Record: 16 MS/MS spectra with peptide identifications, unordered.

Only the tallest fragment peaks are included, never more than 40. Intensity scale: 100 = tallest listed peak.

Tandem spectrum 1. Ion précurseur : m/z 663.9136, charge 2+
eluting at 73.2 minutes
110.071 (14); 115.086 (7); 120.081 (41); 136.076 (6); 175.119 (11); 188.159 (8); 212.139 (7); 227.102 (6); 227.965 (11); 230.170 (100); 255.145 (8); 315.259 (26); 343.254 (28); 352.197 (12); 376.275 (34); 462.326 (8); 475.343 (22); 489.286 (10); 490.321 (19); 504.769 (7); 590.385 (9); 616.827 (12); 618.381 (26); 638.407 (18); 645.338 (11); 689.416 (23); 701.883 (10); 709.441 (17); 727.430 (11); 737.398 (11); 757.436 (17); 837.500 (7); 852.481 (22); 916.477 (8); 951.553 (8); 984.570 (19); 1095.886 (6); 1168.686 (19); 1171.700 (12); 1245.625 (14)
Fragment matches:
immonium F 120.081
immonium Y 136.076
tag ion 230.170
a1 315.259
b1 343.254
y1 376.275
a2 462.326
y2 475.343
b2 490.321
a3 590.385
b3 618.381
y3 638.407
b4 689.416
y4 709.441
y5 837.500
b5 852.481
b6 951.553
y6 984.570
Best candidate: [TMT6plex]-LFQAYVK[TMT6plex] (confidence 0.99)
Monoisotopic mass: 1325.8113 Da | Cleavages seen: 6 of 6 | Organism: Drosophila melanogaster

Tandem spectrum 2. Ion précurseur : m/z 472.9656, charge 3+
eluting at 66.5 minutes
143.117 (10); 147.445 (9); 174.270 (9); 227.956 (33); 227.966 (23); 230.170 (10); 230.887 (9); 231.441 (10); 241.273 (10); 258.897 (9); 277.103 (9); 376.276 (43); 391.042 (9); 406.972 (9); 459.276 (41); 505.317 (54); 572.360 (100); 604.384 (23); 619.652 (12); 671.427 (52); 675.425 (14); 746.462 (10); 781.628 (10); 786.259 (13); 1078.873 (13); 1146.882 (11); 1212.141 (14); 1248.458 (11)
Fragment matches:
tag ion 230.170
y1 376.276
b3 459.276
y2 505.317
b4 572.360
y3 604.384
b5 671.427
y4 675.425
y5 746.462
Best candidate: [TMT6plex]-ASALVAAVEK[TMT6plex] (confidence 0.99)
Monoisotopic mass: 1415.8754 Da | Cleavages seen: 7 of 9

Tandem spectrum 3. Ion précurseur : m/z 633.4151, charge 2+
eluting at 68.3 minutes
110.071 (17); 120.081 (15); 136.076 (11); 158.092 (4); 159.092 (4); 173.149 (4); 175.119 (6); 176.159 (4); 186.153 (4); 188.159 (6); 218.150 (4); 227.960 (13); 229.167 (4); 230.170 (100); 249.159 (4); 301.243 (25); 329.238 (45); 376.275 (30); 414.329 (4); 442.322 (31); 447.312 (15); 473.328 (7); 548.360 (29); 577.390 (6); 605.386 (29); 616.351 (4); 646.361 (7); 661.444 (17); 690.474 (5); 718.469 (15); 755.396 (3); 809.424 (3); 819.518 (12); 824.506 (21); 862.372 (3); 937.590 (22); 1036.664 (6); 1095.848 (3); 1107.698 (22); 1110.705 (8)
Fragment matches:
immonium Y 136.076
tag ion 230.170
a1 301.243
b1 329.238
y1 376.275
a2 414.329
b2 442.322
y2 447.312
y3 548.360
a3 577.390
b3 605.386
y4 661.444
a4 690.474
b4 718.469
b5 819.518
y5 824.506
y6 937.590
Best candidate: [TMT6plex]-VLYLTAK[TMT6plex] (confidence 0.99)
Monoisotopic mass: 1264.8161 Da | Cleavages seen: 6 of 6 | Organism: Drosophila melanogaster

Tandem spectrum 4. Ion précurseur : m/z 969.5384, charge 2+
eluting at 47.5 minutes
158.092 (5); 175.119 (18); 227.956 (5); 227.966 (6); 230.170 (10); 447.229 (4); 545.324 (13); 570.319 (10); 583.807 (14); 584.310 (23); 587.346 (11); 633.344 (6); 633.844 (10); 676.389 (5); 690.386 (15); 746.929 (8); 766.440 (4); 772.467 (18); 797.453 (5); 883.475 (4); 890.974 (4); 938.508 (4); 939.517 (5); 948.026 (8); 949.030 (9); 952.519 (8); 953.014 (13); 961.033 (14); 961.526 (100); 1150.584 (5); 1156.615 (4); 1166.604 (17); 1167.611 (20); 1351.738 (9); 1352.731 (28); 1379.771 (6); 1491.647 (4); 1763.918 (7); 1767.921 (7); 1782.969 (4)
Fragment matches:
y1-NH3 158.092
y1 175.119
tag ion 230.170
y4 447.229
b4-NH3 570.319
b10^2 583.807
b4 587.346
b11^2 633.344
b11^2+i 633.844
b6-NH3 766.440
y7 772.467
precursor-NH3^2 961.033
b10 1166.604
b10+i 1167.611
y13 1351.738
Best candidate: [TMT6plex]-GSGRPVNGPDVIITGNR (confidence 0.90)
Monoisotopic mass: 1937.0646 Da | Cleavages seen: 5 of 16 | Organism: Drosophila melanogaster

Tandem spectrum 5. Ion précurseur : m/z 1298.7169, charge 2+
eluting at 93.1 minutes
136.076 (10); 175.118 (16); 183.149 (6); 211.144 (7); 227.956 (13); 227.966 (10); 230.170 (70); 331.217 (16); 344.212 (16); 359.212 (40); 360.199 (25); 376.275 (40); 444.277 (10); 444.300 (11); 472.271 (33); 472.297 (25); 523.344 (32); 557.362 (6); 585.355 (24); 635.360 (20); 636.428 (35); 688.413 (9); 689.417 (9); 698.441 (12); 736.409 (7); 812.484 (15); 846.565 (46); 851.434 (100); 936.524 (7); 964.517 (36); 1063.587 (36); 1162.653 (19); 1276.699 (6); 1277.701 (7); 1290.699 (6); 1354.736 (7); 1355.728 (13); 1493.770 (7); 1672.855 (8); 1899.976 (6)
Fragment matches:
immonium Y 136.076
int PI-CO 183.149
int PI 211.144
tag ion 230.170
a1 331.217
b1 359.212
y1 376.275
a2 444.300
b2 472.297
y2 523.344
b3 635.360
y3 636.428
b4 736.409
y5 846.565
b5 851.434
a6 936.524
b6 964.517
b7 1063.587
b8 1162.653
b9 1276.699
b9+i 1277.701
Best candidate: [TMT6plex]-ELYTDIVVNTDEEPILFK[TMT6plex] (confidence 0.99)
Monoisotopic mass: 2595.4089 Da | Cleavages seen: 13 of 17 | Organism: Drosophila melanogaster

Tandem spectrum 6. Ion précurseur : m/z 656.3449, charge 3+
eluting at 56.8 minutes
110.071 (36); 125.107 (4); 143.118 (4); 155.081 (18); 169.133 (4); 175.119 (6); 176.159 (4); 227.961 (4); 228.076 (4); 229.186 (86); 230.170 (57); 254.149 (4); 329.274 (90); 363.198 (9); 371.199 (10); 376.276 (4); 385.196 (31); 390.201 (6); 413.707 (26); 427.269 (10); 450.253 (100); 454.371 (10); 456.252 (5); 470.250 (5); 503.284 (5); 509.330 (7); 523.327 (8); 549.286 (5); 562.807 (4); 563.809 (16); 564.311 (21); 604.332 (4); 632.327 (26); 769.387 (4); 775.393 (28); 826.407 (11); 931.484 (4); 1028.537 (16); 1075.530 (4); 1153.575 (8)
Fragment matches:
immonium H 110.071
y1 175.119
tag ion 230.170
int PGV 254.149
y3 363.198
b4^2 385.196
b1 390.201
b5^2 413.707
b6^2 470.250
b2 503.284
a3 604.332
b3 632.327
b4 769.387
y7 775.393
b5 826.407
y9 931.484
y10 1028.537
Best candidate: [TMT6plex]-C[Carbamidomethyl]LEHGLPGVPVTDSTR (confidence 0.99)
Monoisotopic mass: 1966.0145 Da | Cleavages seen: 10 of 15 | Organism: Drosophila melanogaster

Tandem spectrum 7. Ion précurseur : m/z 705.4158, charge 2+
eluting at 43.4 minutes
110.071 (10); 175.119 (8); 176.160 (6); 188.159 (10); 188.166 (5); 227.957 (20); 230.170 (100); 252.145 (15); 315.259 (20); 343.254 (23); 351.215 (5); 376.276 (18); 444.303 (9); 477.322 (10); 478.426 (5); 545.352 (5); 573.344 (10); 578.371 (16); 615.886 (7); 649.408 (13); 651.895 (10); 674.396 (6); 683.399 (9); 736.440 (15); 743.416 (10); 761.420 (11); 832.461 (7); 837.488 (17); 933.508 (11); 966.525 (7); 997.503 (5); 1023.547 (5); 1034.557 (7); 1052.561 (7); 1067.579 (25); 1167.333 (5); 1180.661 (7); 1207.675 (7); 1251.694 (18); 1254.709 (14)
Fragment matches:
tag ion 230.170
a1 315.259
b1 343.254
y1 376.276
b2 444.303
y2 477.322
a3 545.352
b3 573.344
y3 578.371
y4 649.408
b4 674.396
y5 736.440
b5-H2O 743.416
b5 761.420
b6 832.461
y6 837.488
b7 933.508
y7 966.525
b8 1034.557
y8 1067.579
Best candidate: [TMT6plex]-ITETSATTK[TMT6plex] (confidence 0.99)
Monoisotopic mass: 1408.8179 Da | Cleavages seen: 8 of 8

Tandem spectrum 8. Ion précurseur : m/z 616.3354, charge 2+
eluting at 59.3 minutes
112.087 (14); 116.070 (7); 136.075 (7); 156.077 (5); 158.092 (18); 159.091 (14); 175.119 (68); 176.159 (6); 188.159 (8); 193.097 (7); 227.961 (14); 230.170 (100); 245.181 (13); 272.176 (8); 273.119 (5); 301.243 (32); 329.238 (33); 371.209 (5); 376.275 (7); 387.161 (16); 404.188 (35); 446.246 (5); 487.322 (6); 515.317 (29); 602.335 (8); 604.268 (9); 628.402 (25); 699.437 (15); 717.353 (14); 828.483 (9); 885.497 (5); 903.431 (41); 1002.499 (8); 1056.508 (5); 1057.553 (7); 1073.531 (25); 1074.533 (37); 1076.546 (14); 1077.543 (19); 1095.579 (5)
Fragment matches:
immonium R-NH3 112.087
y1-NH3 158.092
immonium W 159.091
y1 175.119
tag ion 230.170
y2-NH3 273.119
a1 301.243
b1 329.238
int WLA 371.209
y4-NH3 387.161
y4 404.188
a2 487.322
b2 515.317
y6 604.268
b3 628.402
b4 699.437
y7 717.353
b5 828.483
b6 885.497
y8 903.431
b8 1057.553
Best candidate: [TMT6plex]-VWLAEGGDR (confidence 0.99)
Monoisotopic mass: 1230.6560 Da | Cleavages seen: 7 of 8 | Organism: Drosophila melanogaster

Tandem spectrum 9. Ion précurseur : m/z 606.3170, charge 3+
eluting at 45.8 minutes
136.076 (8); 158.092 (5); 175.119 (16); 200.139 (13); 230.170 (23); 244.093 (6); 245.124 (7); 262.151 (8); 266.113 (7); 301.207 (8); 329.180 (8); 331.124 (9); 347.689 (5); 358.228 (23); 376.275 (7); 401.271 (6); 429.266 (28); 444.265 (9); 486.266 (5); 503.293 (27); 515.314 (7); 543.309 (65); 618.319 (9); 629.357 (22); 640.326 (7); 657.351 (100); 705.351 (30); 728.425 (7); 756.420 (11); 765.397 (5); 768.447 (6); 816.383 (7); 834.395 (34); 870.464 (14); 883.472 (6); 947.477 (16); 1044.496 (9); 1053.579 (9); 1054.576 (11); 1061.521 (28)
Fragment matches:
y1-NH3 158.092
y1 175.119
tag ion 230.170
int DQ 244.093
y2-NH3 245.124
y2 262.151
b1 301.207
int QIS 329.180
int SDQ 331.124
b2 358.228
a3 401.271
b3 429.266
y4-NH3 486.266
y4 503.293
a4 515.314
b4 543.309
y5 618.319
a5 629.357
b5-NH3 640.326
b5 657.351
y6 705.351
a6 728.425
b6 756.420
y7-H2O 816.383
y7 834.395
b7 870.464
y8 947.477
y9-NH3 1044.496
y9 1061.521
Best candidate: [TMT6plex]-AGANNVNIESDQISR (confidence 0.99)
Monoisotopic mass: 1815.9278 Da | Cleavages seen: 13 of 14 | Organism: Drosophila melanogaster

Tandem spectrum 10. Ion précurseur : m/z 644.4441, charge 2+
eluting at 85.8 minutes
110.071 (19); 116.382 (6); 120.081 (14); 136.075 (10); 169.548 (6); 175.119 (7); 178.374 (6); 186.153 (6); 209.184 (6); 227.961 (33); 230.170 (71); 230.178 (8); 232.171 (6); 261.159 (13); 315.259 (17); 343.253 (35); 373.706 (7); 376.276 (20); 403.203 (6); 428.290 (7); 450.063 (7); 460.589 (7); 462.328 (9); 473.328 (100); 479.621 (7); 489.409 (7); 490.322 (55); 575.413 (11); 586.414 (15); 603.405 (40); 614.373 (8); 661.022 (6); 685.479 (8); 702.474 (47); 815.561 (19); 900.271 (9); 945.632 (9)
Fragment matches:
immonium F 120.081
tag ion 230.170
int FI 261.159
a1 315.259
b1 343.253
y1 376.276
a2 462.328
y2 473.328
b2 490.322
a3 575.413
y3 586.414
b3 603.405
y4 685.479
b4 702.474
b5 815.561
y6 945.632
Best candidate: [TMT6plex]-LFIVIPK[TMT6plex] (confidence 0.99)
Monoisotopic mass: 1286.8732 Da | Cleavages seen: 6 of 6 | Organism: Drosophila melanogaster

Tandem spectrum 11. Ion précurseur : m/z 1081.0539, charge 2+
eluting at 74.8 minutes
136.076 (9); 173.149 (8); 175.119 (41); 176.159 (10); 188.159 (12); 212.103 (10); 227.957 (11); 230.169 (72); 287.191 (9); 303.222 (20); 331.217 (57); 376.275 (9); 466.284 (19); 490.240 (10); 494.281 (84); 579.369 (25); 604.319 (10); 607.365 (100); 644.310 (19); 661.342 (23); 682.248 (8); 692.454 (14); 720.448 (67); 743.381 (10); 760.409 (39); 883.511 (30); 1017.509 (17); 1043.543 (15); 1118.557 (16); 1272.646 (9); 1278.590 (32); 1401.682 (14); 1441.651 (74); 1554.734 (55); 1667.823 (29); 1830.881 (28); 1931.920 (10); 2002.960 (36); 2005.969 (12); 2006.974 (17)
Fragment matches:
immonium Y 136.076
y1 175.119
int PN 212.103
tag ion 230.169
a1 303.222
b1 331.217
a2 466.284
y4-NH3 490.240
b2 494.281
a3 579.369
y5 604.319
b3 607.365
y6-NH3 644.310
y6 661.342
a4 692.454
b4 720.448
y7-NH3 743.381
y7 760.409
b5 883.511
y9 1017.509
b6 1043.543
y10 1118.557
b8 1272.646
y11 1278.590
b9 1401.682
y12 1441.651
y13 1554.734
y14 1667.823
y15 1830.881
Best candidate: [TMT6plex]-TYLIYC[Carbamidomethyl]TQEVGPNFAR (confidence 0.99)
Monoisotopic mass: 2160.0877 Da | Cleavages seen: 12 of 15 | Organism: Drosophila melanogaster

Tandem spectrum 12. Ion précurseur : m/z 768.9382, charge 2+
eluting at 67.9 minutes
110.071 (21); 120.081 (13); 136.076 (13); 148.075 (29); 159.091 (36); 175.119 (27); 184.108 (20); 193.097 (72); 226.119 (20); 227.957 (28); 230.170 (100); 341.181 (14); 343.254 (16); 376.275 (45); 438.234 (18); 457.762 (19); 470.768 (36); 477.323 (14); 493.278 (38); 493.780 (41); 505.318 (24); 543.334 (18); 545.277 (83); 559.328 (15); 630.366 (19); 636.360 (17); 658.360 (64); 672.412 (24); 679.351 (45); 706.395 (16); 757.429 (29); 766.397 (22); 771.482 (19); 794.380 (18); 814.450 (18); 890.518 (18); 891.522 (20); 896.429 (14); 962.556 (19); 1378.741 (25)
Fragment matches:
tag ion 230.170
b1 343.254
y1 376.275
y2 477.323
b3 559.328
b4 672.412
y4 766.397
b5 771.482
Best candidate: [TMT6plex]-LSELVC[Carbamidomethyl]ETK[TMT6plex] (confidence 0.90)
Monoisotopic mass: 1535.8635 Da | Cleavages seen: 6 of 8 | Organism: Drosophila melanogaster

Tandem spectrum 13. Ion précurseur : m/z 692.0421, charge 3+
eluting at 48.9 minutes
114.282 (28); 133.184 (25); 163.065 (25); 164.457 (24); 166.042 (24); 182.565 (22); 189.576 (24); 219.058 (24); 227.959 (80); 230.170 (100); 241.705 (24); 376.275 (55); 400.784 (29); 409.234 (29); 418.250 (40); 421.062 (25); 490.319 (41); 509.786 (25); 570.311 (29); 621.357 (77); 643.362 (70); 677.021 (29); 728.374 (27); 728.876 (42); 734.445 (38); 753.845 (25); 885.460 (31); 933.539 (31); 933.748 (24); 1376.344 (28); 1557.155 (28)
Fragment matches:
tag ion 230.170
y1 376.275
b2 418.250
y2 490.319
y3 621.357
b4 643.362
y4 734.445
b6 885.460
y6 933.539
Best candidate: [TMT6plex]-STPQQNQQQALMNK[TMT6plex] (confidence 0.99)
Monoisotopic mass: 2073.1043 Da | Cleavages seen: 8 of 13

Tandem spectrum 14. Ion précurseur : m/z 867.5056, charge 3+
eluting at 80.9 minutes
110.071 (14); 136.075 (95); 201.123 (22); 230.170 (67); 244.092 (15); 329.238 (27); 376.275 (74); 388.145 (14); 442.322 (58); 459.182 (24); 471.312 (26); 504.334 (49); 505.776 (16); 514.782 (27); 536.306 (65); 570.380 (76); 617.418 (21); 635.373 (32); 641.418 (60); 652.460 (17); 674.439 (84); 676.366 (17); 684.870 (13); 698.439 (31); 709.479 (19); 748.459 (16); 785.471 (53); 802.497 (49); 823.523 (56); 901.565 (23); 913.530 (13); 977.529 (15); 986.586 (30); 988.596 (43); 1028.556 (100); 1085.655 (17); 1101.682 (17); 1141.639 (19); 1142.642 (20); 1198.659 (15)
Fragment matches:
int SL 201.123
tag ion 230.170
int QD 244.092
y1 376.275
int GSQD 388.145
b2 471.312
y2 504.334
b3 570.380
y3 617.418
b4 641.418
y4 674.439
b5 698.439
b6 785.471
y5 802.497
y6 901.565
b7 913.530
y7 988.596
b8 1028.556
y8 1101.682
b9 1141.639
b9+i 1142.642
b10 1198.659
Best candidate: [TMT6plex]-QLVAGSQDLGTSLLSVQGLQK[TMT6plex] (confidence 0.99)
Monoisotopic mass: 2599.4951 Da | Cleavages seen: 17 of 20 | Organism: Drosophila melanogaster

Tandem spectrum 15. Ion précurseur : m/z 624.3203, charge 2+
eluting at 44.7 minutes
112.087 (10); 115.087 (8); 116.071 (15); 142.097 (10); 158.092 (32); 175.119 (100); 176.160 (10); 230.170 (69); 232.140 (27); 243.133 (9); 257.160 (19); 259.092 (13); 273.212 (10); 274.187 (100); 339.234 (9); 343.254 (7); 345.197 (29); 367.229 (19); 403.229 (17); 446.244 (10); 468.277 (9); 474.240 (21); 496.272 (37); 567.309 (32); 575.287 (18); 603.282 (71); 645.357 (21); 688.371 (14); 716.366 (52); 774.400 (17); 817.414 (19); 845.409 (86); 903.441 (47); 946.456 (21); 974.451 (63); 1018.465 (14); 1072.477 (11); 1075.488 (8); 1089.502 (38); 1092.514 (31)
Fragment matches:
immonium R-NH3 112.087
y1-NH3 158.092
y1 175.119
tag ion 230.170
int EL 243.133
y2-NH3 257.160
int EE 259.092
y2 274.187
b1 345.197
y3 403.229
a2 446.244
b2 474.240
a3 575.287
b3 603.282
y5 645.357
a4 688.371
b4 716.366
y6 774.400
a5 817.414
b5 845.409
y7 903.441
a6 946.456
b6 974.451
Best candidate: [TMT6plex]-DEELEEVR (confidence 0.99)
Monoisotopic mass: 1246.6244 Da | Cleavages seen: 7 of 7 | Organism: Drosophila melanogaster

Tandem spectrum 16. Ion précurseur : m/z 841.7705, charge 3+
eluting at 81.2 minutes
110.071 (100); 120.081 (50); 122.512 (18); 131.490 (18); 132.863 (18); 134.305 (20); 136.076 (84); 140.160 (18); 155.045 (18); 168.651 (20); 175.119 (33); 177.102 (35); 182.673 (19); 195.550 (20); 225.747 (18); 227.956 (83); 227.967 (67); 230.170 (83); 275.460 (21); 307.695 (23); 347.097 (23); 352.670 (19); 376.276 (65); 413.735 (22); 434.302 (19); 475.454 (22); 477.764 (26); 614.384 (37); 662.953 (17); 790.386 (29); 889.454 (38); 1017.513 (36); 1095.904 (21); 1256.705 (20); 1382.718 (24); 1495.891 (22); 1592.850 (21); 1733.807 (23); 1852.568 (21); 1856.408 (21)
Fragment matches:
y1 175.119
tag ion 230.170
b3^2 307.695
b5^2 413.735
b6^2 477.764
b3 614.384
y6 790.386
y7 889.454
y8 1017.513
Best candidate: [TMT6plex]-RLDPDQMPNPIQVMIENQR (confidence 0.90)
Monoisotopic mass: 2522.2937 Da | Cleavages seen: 7 of 18 | Organism: Drosophila melanogaster

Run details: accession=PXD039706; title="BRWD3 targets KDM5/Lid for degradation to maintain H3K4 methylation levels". The sample under study is from Drosophila melanogaster. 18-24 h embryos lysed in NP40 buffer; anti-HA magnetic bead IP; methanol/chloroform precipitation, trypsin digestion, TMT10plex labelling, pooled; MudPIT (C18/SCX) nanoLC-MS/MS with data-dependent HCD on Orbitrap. Conditions of this sample: material: embryos; time: 18-24 h after egg laying; extract: anti-HA immunoprecipitation; mixed conditions: BRWD3-HA IP and Oregon-R control IP, 3 replicates each. The digesting enzyme was trypsin. The fragmentation method was HCD, and the measurements were made on Orbitrap Fusion.